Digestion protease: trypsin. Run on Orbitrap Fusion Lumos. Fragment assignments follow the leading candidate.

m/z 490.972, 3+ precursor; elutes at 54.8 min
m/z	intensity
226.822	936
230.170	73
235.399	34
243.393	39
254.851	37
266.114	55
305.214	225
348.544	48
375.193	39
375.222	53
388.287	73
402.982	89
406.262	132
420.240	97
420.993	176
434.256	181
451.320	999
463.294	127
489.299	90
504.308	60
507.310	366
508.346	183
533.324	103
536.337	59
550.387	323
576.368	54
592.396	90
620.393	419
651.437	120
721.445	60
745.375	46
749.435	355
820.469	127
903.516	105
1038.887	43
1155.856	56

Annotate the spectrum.
intact tag 305.214, b1 406.262, y1 451.320, b2-H2O 489.299, b2 507.310, y7++ 533.324, y2 550.387, a3 592.396, b3 620.393, y3 651.437, a4 721.445, b4 749.435, b5 820.469, b6-H2O 903.516

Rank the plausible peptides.
[+304.2071]-TTLEATVK[+304.2071]
Confidence: 0.99
Alternatives: none in contention